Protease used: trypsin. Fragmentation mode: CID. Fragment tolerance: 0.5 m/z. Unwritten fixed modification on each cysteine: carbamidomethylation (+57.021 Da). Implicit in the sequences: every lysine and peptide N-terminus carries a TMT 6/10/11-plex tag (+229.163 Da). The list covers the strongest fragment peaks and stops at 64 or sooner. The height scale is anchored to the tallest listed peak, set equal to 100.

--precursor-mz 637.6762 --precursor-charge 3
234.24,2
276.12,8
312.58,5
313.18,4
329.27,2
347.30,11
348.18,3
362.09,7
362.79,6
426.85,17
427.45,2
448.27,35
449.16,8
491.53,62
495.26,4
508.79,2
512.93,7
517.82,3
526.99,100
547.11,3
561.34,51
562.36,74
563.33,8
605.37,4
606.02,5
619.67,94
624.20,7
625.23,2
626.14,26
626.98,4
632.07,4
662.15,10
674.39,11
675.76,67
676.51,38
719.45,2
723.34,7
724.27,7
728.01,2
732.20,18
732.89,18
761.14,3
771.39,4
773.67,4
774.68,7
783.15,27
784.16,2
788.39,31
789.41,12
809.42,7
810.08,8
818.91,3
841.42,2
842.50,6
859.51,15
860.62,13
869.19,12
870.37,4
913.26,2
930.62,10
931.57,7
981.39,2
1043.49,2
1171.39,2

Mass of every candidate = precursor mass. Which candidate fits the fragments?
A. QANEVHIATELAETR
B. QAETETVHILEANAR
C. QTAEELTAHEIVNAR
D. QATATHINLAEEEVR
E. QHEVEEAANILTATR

Answer: E

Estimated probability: 99%
Explained peaks: 276.12 = y2, 329.27 = y3-18, 347.30 = y3, 426.85 = b5^2, 448.27 = y4, 449.16 = y4 iso1, 491.53 = b6^2, 495.26 = b2, 526.99 = b7^2, 561.34 = y5, 562.36 = b8^2, 619.67 = b9^2, 624.20 = b3, 625.23 = b3 iso1, 674.39 = y6, 675.76 = b10^2, 732.20 = b11^2, 783.15 = b12^2, 788.39 = y7, 789.41 = y7 iso1, 842.50 = y8-17, 859.51 = y8, 869.19 = b14^2, 930.62 = y9, 931.57 = y9 iso1, 981.39 = b6